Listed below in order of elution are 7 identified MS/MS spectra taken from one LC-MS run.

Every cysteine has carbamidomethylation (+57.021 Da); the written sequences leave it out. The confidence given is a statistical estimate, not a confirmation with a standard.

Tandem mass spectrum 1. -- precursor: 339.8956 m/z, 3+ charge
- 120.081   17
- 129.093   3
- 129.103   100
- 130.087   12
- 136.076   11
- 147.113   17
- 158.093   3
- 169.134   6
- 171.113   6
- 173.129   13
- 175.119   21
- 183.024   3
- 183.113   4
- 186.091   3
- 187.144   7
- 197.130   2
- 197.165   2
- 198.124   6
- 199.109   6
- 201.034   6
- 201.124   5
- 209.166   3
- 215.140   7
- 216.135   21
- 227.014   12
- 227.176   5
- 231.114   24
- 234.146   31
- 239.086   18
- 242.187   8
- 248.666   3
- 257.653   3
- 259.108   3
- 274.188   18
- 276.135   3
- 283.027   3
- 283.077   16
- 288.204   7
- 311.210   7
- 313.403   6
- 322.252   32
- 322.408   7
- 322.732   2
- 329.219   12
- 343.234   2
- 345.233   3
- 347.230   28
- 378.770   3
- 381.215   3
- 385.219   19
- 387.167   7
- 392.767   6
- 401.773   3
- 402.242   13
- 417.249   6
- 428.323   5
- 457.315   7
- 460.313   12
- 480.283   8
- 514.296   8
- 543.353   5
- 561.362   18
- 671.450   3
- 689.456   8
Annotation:
m/z 129.10: y1-H2O
m/z 130.09: y1-NH3
m/z 147.11: y1
m/z 198.12: b2-H2O
m/z 199.11: b2-NH3
m/z 216.14: b2
m/z 234.15: y2
m/z 311.21: b3-H2O
m/z 329.22: b3
m/z 343.23: int(IKT)
m/z 345.23: y6 2+
m/z 347.23: y3
m/z 392.77: b7 2+
m/z 401.77: y7 2+
m/z 457.32: b4
m/z 460.31: y4
m/z 543.35: y5-H2O
m/z 561.36: y5
m/z 671.45: b6
m/z 689.46: y6
Proposed peptides:
1. SKIKTLLSK (99%)
Mods: none; Calculated mass: 1016.6594 Da; Protein's organism: Homo sapiens; Measured neutral mass: 1016.665 Da

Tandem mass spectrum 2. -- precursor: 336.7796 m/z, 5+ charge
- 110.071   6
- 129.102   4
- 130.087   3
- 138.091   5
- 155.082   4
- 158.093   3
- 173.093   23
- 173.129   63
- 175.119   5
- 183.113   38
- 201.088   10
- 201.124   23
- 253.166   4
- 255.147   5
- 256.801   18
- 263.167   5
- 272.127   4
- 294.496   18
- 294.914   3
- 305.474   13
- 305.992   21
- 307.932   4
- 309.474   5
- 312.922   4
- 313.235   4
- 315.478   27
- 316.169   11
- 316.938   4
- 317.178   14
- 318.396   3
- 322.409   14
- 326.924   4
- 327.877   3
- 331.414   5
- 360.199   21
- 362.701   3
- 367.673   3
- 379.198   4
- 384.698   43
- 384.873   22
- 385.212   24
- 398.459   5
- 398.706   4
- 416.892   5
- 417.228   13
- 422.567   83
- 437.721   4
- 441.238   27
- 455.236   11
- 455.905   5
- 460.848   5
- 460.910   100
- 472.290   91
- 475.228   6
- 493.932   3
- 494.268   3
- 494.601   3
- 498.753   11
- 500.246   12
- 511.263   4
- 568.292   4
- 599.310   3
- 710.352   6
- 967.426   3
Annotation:
m/z 110.07: imm H
m/z 158.09: y1-NH3
m/z 173.09: a2
m/z 175.12: y1
m/z 201.09: b2
m/z 256.80: y6 3+
m/z 294.50: y7 3+
m/z 316.17: y5 2+
m/z 360.20: y3
m/z 384.70: y6 2+
m/z 384.87: y9 3+
m/z 422.57: y10 3+
m/z 441.24: y7 2+
m/z 460.91: y11 3+
m/z 475.23: y4
m/z 493.93: y12 3+
m/z 494.27: y12 3+ 13C
m/z 494.60: y12 3+ 13C2
m/z 498.75: y8 2+
m/z 500.25: int(DLRD)
m/z 568.29: y9-NH3 2+
Proposed peptides:
1. AEVDLRDLHRDQGR (99%)
Mods: none; Calculated mass: 1678.8499 Da; Protein's organism: Homo sapiens; Measured neutral mass: 1678.862 Da

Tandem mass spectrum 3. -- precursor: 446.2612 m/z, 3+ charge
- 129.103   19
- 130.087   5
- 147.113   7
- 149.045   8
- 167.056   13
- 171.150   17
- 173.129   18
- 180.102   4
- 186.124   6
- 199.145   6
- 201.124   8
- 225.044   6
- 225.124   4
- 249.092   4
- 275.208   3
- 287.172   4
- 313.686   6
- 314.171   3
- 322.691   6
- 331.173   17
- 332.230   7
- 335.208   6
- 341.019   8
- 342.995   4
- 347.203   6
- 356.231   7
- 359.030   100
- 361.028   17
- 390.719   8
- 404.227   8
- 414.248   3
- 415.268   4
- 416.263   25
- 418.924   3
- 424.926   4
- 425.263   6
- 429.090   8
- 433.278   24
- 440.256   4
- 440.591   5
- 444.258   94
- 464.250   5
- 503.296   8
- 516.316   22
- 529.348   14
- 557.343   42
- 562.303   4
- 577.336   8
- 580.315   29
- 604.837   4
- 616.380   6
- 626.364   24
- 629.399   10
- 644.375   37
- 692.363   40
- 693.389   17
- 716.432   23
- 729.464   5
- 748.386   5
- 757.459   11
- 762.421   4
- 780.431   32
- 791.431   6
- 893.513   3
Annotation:
m/z 129.10: y1-H2O
m/z 130.09: y1-NH3
m/z 147.11: y1
m/z 173.13: int(SL-CO)
m/z 186.12: int(GK)
m/z 201.12: int(SL)
m/z 249.09: int(M[+15.9949]T)
m/z 275.21: y2
m/z 287.17: int(TGK)
m/z 313.69: b6-H2O 2+
m/z 322.69: b6 2+
m/z 331.17: b3
m/z 332.23: y3
m/z 347.20: y6 2+
m/z 390.72: y7 2+
m/z 415.27: y4-H2O
m/z 416.26: a4
m/z 424.93: precursor-CH4SO 3+
m/z 425.26: precursor-CH4SO 3+ 13C
m/z 433.28: y4
m/z 440.26: precursor-H2O 3+
m/z 440.59: precursor-H2O 3+ 13C
m/z 444.26: b4
m/z 516.32: y5-CH4SO
m/z 529.35: a5
m/z 557.34: b5
m/z 562.30: y5-H2O
m/z 580.32: y5
m/z 616.38: a6
m/z 626.36: b6-H2O
m/z 629.40: y6-CH4SO
m/z 644.38: b6
m/z 716.43: y7-CH4SO
m/z 729.46: a7
m/z 757.46: b7
m/z 762.42: y7-H2O
m/z 780.43: y7
m/z 893.51: y8
Proposed peptides:
1. RSSLLSLM[+15.9949]TGKK (99%)
Mods: oxidation on M8; Calculated mass: 1335.7544 Da; Protein's organism: Homo sapiens; Measured neutral mass: 1335.762 Da

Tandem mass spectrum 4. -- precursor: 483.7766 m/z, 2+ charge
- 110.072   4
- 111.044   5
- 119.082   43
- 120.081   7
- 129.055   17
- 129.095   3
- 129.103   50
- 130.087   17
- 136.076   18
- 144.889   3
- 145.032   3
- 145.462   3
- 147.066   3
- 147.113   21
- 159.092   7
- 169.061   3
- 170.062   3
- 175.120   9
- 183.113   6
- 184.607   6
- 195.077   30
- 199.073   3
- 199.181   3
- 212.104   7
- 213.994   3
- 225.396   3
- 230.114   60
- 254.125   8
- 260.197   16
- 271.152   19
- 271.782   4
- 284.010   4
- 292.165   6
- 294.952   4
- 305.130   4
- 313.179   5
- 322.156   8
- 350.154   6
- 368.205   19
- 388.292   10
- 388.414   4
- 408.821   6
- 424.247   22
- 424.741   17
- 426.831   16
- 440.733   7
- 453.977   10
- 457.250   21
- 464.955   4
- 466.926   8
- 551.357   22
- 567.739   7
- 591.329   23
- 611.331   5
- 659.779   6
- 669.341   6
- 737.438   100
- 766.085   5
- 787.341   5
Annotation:
m/z 129.10: y1-H2O
m/z 130.09: y1-NH3
m/z 136.08: imm Y
m/z 147.11: y1
m/z 159.09: imm W
m/z 212.10: b2-H2O
m/z 230.11: b2
m/z 260.20: y2
m/z 388.29: y3
m/z 424.74: y6-NH3 2+
m/z 551.36: y4
m/z 591.33: int(WYKL)
m/z 737.44: y5
Proposed peptides:
1. TQWYKLK (99%)
Mods: none; Calculated mass: 965.5335 Da; Protein's organism: Homo sapiens; Measured neutral mass: 965.539 Da

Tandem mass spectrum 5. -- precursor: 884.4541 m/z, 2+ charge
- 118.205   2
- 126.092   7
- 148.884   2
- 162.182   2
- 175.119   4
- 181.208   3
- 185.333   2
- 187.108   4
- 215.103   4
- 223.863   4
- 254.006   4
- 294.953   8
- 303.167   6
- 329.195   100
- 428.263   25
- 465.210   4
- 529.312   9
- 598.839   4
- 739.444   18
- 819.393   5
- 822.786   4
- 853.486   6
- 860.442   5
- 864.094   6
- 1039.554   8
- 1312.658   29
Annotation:
m/z 175.12: y1
m/z 329.20: y3
m/z 428.26: y4
m/z 529.31: y5
m/z 739.44: y7
m/z 853.49: y8
m/z 1039.55: y10
m/z 1312.66: y13
Proposed peptides:
1. [+42.0106]-DVAKGSEGENPLTVPGR (90%)
2. DVAK[+42.0106]GSEGENPLTVPGR (5%)
Mods: acetylation on the N-terminus; Calculated mass: 1766.8799 Da; Protein's organism: Homo sapiens; Measured neutral mass: 1766.894 Da

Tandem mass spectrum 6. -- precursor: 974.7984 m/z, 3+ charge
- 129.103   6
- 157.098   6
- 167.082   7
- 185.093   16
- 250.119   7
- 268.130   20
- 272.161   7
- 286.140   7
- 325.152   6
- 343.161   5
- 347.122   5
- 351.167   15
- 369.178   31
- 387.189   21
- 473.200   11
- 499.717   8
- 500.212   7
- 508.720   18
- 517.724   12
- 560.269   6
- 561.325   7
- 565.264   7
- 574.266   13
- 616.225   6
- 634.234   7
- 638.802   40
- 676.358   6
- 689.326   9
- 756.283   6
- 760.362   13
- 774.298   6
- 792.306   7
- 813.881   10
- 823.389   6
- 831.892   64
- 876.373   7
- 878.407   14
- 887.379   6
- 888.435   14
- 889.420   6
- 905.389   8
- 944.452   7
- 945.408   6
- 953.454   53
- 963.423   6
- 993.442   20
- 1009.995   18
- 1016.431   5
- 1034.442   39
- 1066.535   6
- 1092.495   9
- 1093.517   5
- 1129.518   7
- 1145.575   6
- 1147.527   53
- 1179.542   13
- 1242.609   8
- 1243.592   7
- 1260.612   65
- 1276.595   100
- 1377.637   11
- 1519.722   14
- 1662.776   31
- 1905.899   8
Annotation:
m/z 129.10: y1-H2O
m/z 157.10: int(PS-CO)
m/z 167.08: int(PS-H2O)
m/z 185.09: int(PS)
m/z 268.13: int(PST-H2O)
m/z 272.16: y5-H2O 2+
m/z 286.14: int(PST)
m/z 347.12: int(DSGS)
m/z 387.19: y7-H2O 2+
m/z 473.20: b10-H2O 2+
m/z 508.72: b11-H2O 2+
m/z 517.72: b11 2+
m/z 561.33: y5
m/z 565.26: b12-H2O 2+
m/z 574.27: b12 2+
m/z 638.80: y12 2+
m/z 676.36: y6
m/z 689.33: y13 2+
m/z 831.89: y16 2+
m/z 876.37: b9
m/z 878.41: y8
m/z 888.44: y17 2+
m/z 993.44: y9
m/z 1016.43: b11-H2O
m/z 1034.44: b11
m/z 1129.52: b12-H2O
m/z 1147.53: b12
m/z 1179.54: y11
m/z 1242.61: b13-H2O
m/z 1243.59: b13-NH3
m/z 1260.61: b13
m/z 1276.60: y12
m/z 1377.64: y13
m/z 1662.78: y16
Proposed peptides:
1. NKDSGSDTASAIIPSTTPSVDSDDESVVK (90%)
Mods: none; Calculated mass: 2921.3625 Da; Protein's organism: Homo sapiens; Measured neutral mass: 2921.373 Da

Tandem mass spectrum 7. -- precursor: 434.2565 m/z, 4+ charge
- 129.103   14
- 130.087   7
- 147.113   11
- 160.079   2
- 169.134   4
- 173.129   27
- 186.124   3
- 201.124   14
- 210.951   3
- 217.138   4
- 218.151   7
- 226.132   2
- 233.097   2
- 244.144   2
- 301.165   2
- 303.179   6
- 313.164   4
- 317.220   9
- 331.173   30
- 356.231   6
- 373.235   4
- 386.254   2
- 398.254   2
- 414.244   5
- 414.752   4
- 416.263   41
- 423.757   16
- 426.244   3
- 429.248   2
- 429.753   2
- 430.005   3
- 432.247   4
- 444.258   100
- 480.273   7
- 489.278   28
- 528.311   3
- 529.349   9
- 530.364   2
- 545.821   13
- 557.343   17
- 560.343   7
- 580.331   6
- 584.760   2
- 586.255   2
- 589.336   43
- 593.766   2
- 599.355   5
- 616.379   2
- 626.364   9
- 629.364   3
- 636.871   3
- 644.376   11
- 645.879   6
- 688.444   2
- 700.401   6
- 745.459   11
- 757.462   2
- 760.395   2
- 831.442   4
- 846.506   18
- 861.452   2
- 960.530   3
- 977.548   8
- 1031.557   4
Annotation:
m/z 129.10: y1-H2O
m/z 130.09: y1-NH3
m/z 147.11: y1
m/z 186.12: int(GK)
m/z 201.12: y2-NH3
m/z 218.15: y2
m/z 226.13: b2-H2O
m/z 233.10: int(MT)
m/z 244.14: b2
m/z 303.18: a3
m/z 313.16: b3-H2O
m/z 317.22: y3
m/z 331.17: b3
m/z 373.24: y7 2+
m/z 414.75: y8-H2O 2+
m/z 416.26: a4
m/z 423.76: y8 2+
m/z 426.24: b4-H2O
m/z 429.25: int(GKKD)
m/z 429.75: precursor-H2O 4+
m/z 430.01: precursor-H2O 4+ 13C
m/z 432.25: y4
m/z 444.26: b4
m/z 480.27: y9-H2O 2+
m/z 489.28: y9 2+
m/z 529.35: a5
m/z 545.82: y10 2+
m/z 557.34: b5
m/z 560.34: y5
m/z 580.33: y11-H2O 2+
m/z 589.34: y11 2+
m/z 616.38: a6
m/z 626.36: b6-H2O
m/z 636.87: y12-H2O 2+
m/z 644.38: b6
m/z 645.88: y12 2+
m/z 688.44: y6
m/z 745.46: y7
m/z 757.46: b7
m/z 846.51: y8
m/z 960.53: y9-NH3
m/z 977.55: y9
Proposed peptides:
1. RSSLLSLMTGKKDVAK (99%)
Mods: none; Calculated mass: 1732.9869 Da; Protein's organism: Homo sapiens; Measured neutral mass: 1732.997 Da

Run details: In terms of species, the sample is from Homo sapiens. Peptides were produced with trypsin as the protease. Tandem mass spectra were obtained by HCD.